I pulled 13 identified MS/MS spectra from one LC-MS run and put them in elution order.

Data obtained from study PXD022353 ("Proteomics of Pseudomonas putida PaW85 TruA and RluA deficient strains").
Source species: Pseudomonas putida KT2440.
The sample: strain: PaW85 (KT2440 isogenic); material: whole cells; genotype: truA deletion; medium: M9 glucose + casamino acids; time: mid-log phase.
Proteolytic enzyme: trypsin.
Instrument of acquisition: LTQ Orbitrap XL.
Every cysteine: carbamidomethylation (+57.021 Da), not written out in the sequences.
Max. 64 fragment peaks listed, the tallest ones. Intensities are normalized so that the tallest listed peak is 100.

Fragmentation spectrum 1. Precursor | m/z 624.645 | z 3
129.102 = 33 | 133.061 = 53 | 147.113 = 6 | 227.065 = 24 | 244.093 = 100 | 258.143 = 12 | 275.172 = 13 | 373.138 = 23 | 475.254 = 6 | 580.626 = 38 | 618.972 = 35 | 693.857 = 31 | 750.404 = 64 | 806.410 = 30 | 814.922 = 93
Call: DQELNRQQQEKAEQK (90%)
Peak assignments:
129.102 = 33 y1-H2O | 133.061 = 53 ? | 147.113 = 6 y1 | 227.065 = 24 b2-NH3 | 244.093 = 100 b2 | 258.143 = 12 y2-NH3 | 275.172 = 13 y2 | 373.138 = 23 b3 | 475.254 = 6 y4 | 580.626 = 38 ? | 618.972 = 35 prec-NH3^3 | 693.857 = 31 y11^2 | 750.404 = 64 y12^2 | 806.410 = 30 y13-NH3^2 | 814.922 = 93 y13^2

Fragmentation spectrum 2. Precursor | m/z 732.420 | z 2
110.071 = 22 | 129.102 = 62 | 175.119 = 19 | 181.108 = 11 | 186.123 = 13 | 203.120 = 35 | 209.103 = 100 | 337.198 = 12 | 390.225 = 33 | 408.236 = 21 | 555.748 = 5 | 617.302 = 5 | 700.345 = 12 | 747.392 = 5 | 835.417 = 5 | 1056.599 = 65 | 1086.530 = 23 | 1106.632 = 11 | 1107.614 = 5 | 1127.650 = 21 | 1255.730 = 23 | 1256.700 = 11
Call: HAKAPIVAISGSNAK (90%)
Peak assignments:
110.071 = 22 immonium H | 129.102 = 62 y1-H2O | 175.119 = 19 ? | 181.108 = 11 a2 | 186.123 = 13 ? | 203.120 = 35 ? | 209.103 = 100 b2 | 337.198 = 12 b3 | 390.225 = 33 b4-H2O | 408.236 = 21 b4 | 555.748 = 5 ? | 617.302 = 5 ? | 700.345 = 12 ? | 747.392 = 5 y8 | 835.417 = 5 ? | 1056.599 = 65 y11 | 1086.530 = 23 ? | 1106.632 = 11 ? | 1107.614 = 5 ? | 1127.650 = 21 y12 | 1255.730 = 23 y13 | 1256.700 = 11 ?

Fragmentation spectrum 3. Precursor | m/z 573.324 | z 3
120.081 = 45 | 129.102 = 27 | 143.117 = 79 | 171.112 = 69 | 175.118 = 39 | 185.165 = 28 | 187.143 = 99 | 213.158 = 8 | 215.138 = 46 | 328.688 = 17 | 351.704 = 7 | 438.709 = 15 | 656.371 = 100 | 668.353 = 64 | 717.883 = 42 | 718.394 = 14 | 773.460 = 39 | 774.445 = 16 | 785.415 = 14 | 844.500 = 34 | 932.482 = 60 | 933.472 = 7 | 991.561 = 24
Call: AVIVSEQFAGLNSVKR (85%)
Peak assignments:
120.081 = 45 immonium F | 129.102 = 27 ? | 143.117 = 79 a2 | 171.112 = 69 b2 | 175.118 = 39 y1 | 185.165 = 28 int(VI-CO) | 187.143 = 99 ? | 213.158 = 8 int(VI) | 215.138 = 46 ? | 328.688 = 17 ? | 351.704 = 7 ? | 438.709 = 15 ? | 656.371 = 100 ? | 668.353 = 64 y12^2 | 717.883 = 42 y13^2 | 718.394 = 14 ? | 773.460 = 39 y7 | 774.445 = 16 ? | 785.415 = 14 ? | 844.500 = 34 y8 | 932.482 = 60 ? | 933.472 = 7 ? | 991.561 = 24 y9

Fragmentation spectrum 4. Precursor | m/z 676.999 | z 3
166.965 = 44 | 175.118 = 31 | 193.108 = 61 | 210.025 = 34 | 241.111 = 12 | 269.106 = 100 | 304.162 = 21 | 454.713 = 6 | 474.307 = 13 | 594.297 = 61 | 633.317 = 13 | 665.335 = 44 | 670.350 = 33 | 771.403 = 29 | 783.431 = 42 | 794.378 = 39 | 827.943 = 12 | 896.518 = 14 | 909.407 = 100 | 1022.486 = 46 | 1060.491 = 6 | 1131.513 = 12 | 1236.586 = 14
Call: HMPDKAIDVIDEAGAYQR (99%)
Peak assignments:
166.965 = 44 ? | 175.118 = 31 y1 | 193.108 = 61 ? | 210.025 = 34 ? | 241.111 = 12 a2 | 269.106 = 100 b2 | 304.162 = 21 ? | 454.713 = 6 b8^2 | 474.307 = 13 ? | 594.297 = 61 y5 | 633.317 = 13 ? | 665.335 = 44 y6 | 670.350 = 33 ? | 771.403 = 29 ? | 783.431 = 42 ? | 794.378 = 39 y7 | 827.943 = 12 ? | 896.518 = 14 ? | 909.407 = 100 y8 | 1022.486 = 46 y9 | 1060.491 = 6 ? | 1131.513 = 12 ? | 1236.586 = 14 y11

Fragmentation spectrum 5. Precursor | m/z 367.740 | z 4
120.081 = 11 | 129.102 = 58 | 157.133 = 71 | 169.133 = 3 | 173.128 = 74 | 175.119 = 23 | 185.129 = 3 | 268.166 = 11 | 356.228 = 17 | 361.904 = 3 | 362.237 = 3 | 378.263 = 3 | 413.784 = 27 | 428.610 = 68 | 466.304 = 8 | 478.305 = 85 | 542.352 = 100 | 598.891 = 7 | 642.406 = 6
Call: ALSLKEALLVVRR (99%)
Peak assignments:
120.081 = 11 ? | 129.102 = 58 ? | 157.133 = 71 a2 | 169.133 = 3 ? | 173.128 = 74 ? | 175.119 = 23 y1 | 185.129 = 3 b2 | 268.166 = 11 ? | 356.228 = 17 ? | 361.904 = 3 y9^3 | 362.237 = 3 y9^3+i | 378.263 = 3 y6^2 | 413.784 = 27 y7^2 | 428.610 = 68 y11^3 | 466.304 = 8 y12^3 | 478.305 = 85 y8^2 | 542.352 = 100 y9^2 | 598.891 = 7 y10^2 | 642.406 = 6 y11^2

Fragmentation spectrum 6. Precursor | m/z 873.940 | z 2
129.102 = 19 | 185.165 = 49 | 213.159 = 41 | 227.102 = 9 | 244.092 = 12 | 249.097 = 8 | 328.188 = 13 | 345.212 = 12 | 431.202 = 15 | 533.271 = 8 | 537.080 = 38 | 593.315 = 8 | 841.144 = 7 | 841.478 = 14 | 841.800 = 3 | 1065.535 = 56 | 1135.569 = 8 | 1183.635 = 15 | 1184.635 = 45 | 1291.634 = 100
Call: VIDQPEPFEVTVSMR (90%)
Peak assignments:
129.102 = 19 ? | 185.165 = 49 a2 | 213.159 = 41 b2 | 227.102 = 9 int(PE) | 244.092 = 12 int(DQ) | 249.097 = 8 ? | 328.188 = 13 b3 | 345.212 = 12 ? | 431.202 = 15 ? | 533.271 = 8 y9^2 | 537.080 = 38 ? | 593.315 = 8 y5 | 841.144 = 7 ? | 841.478 = 14 ? | 841.800 = 3 ? | 1065.535 = 56 y9 | 1135.569 = 8 ? | 1183.635 = 15 ? | 1184.635 = 45 ? | 1291.634 = 100 y11

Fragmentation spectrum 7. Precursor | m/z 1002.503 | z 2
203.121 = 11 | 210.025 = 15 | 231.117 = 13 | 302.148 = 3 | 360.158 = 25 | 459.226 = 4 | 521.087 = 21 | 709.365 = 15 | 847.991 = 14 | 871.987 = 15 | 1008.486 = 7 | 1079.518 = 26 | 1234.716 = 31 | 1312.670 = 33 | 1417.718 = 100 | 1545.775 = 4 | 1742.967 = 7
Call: VMEVQPGAIASQFASNAQR (90%)
Peak assignments:
203.121 = 11 a2 | 210.025 = 15 ? | 231.117 = 13 b2 | 302.148 = 3 ? | 360.158 = 25 b3 | 459.226 = 4 b4 | 521.087 = 21 ? | 709.365 = 15 y14^2 | 847.991 = 14 ? | 871.987 = 15 ? | 1008.486 = 7 y9 | 1079.518 = 26 y10 | 1234.716 = 31 ? | 1312.670 = 33 ? | 1417.718 = 100 y14 | 1545.775 = 4 y15 | 1742.967 = 7 ?

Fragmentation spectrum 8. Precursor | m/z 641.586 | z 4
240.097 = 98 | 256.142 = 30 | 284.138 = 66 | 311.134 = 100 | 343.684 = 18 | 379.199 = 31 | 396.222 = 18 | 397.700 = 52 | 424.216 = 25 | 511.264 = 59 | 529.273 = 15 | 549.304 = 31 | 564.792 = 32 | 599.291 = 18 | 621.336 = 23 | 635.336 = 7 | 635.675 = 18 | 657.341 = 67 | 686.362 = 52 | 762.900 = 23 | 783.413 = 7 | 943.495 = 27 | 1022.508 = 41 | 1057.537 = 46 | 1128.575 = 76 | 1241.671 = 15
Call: QQAIYAHLNPWIANGSIHAVTMK (90%)
Peak assignments:
240.097 = 98 b2-NH3 | 256.142 = 30 int(PW-CO) | 284.138 = 66 int(PW) | 311.134 = 100 b3-NH3 | 343.684 = 18 y6^2 | 379.199 = 31 y3 | 396.222 = 18 ? | 397.700 = 52 b7-H2O^2 | 424.216 = 25 b4-NH3 | 511.264 = 59 b9-H2O^2 | 529.273 = 15 y10^2 | 549.304 = 31 y5 | 564.792 = 32 y11^2 | 599.291 = 18 ? | 621.336 = 23 y12^2 | 635.336 = 7 ? | 635.675 = 18 ? | 657.341 = 67 ? | 686.362 = 52 y6 | 762.900 = 23 y14^2 | 783.413 = 7 ? | 943.495 = 27 y9 | 1022.508 = 41 b9-NH3 | 1057.537 = 46 y10 | 1128.575 = 76 y11 | 1241.671 = 15 y12

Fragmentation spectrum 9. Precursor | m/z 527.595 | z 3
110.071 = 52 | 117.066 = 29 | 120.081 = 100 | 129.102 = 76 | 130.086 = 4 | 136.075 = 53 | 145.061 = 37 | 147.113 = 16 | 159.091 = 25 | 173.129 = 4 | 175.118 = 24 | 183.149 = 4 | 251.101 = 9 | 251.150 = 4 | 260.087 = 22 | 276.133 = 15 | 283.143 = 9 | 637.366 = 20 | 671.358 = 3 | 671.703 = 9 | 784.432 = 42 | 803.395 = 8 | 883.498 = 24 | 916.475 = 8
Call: SGDYFQVFSQFKK (99%)
Peak assignments:
110.071 = 52 ? | 117.066 = 29 a2 | 120.081 = 100 immonium F | 129.102 = 76 y1-H2O | 130.086 = 4 y1-NH3 | 136.075 = 53 immonium Y | 145.061 = 37 b2 | 147.113 = 16 y1 | 159.091 = 25 ? | 173.129 = 4 ? | 175.118 = 24 ? | 183.149 = 4 ? | 251.101 = 9 ? | 251.150 = 4 ? | 260.087 = 22 b3 | 276.133 = 15 int(FQ) | 283.143 = 9 ? | 637.366 = 20 y5 | 671.358 = 3 ? | 671.703 = 9 ? | 784.432 = 42 y6 | 803.395 = 8 ? | 883.498 = 24 y7 | 916.475 = 8 ?

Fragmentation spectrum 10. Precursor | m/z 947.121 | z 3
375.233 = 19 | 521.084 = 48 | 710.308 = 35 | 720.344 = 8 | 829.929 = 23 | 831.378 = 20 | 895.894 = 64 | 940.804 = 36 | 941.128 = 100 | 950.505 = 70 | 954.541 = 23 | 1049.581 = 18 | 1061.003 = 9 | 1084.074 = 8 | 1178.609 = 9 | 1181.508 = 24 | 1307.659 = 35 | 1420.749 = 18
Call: MRFGIDMNTDHTLEEVGKQFDVTR (90%)
Peak assignments:
375.233 = 19 y3 | 521.084 = 48 ? | 710.308 = 35 b12^2 | 720.344 = 8 b6 | 829.929 = 23 y14^2 | 831.378 = 20 b14^2 | 895.894 = 64 b15^2 | 940.804 = 36 ? | 941.128 = 100 prec-H2O^3 | 950.505 = 70 y8 | 954.541 = 23 ? | 1049.581 = 18 y9 | 1061.003 = 9 ? | 1084.074 = 8 ? | 1178.609 = 9 y10 | 1181.508 = 24 b10 | 1307.659 = 35 y11 | 1420.749 = 18 y12

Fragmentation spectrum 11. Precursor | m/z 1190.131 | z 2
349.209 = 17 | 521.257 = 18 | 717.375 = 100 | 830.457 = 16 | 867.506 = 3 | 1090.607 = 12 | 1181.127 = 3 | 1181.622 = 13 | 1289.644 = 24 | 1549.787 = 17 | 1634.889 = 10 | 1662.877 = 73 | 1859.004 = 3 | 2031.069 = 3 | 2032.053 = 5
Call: LRQENLLGSYDLFLPVGDTTK (90%)
Peak assignments:
349.209 = 17 y3 | 521.257 = 18 y5 | 717.375 = 100 y7 | 830.457 = 16 y8 | 867.506 = 3 b7 | 1090.607 = 12 y10 | 1181.127 = 3 prec-H2O^2 | 1181.622 = 13 prec-NH3^2 | 1289.644 = 24 b11 | 1549.787 = 17 b13 | 1634.889 = 10 a14 | 1662.877 = 73 b14 | 1859.004 = 3 b16 | 2031.069 = 3 b18 | 2032.053 = 5 ?

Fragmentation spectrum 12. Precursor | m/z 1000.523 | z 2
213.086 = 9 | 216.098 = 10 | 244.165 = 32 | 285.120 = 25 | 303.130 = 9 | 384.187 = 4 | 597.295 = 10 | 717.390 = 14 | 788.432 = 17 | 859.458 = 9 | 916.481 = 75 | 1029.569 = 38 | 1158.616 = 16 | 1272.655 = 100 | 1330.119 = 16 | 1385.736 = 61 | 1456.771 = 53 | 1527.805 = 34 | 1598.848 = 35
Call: TNSVAAAINELGAATQEIAR (99%)
Peak assignments:
213.086 = 9 ? | 216.098 = 10 b2 | 244.165 = 32 ? | 285.120 = 25 b3-H2O | 303.130 = 9 b3 | 384.187 = 4 b4-H2O | 597.295 = 10 b7-H2O | 717.390 = 14 y6 | 788.432 = 17 y7 | 859.458 = 9 y8 | 916.481 = 75 y9 | 1029.569 = 38 y10 | 1158.616 = 16 y11 | 1272.655 = 100 y12 | 1330.119 = 16 ? | 1385.736 = 61 y13 | 1456.771 = 53 y14 | 1527.805 = 34 y15 | 1598.848 = 35 y16

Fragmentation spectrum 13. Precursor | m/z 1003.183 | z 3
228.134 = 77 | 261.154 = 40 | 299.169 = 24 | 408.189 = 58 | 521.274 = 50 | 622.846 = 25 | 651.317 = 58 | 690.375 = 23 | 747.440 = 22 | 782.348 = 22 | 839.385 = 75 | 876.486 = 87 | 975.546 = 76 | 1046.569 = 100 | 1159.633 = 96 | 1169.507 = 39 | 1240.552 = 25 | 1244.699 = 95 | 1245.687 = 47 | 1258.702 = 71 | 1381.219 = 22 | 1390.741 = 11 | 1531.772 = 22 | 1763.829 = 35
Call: AILDGVSKDFIVMSGDDPTAVELILM[Oxidation]GGK (90%)
Peak assignments:
228.134 = 77 ? | 261.154 = 40 y3 | 299.169 = 24 ? | 408.189 = 58 y4 | 521.274 = 50 y5 | 622.846 = 25 y12^2 | 651.317 = 58 ? | 690.375 = 23 ? | 747.440 = 22 y7 | 782.348 = 22 ? | 839.385 = 75 ? | 876.486 = 87 y8 | 975.546 = 76 y9 | 1046.569 = 100 b10 | 1159.633 = 96 b11 | 1169.507 = 39 ? | 1240.552 = 25 ? | 1244.699 = 95 y12 | 1245.687 = 47 ? | 1258.702 = 71 b12 | 1381.219 = 22 ? | 1390.741 = 11 ? | 1531.772 = 22 y15 | 1763.829 = 35 b17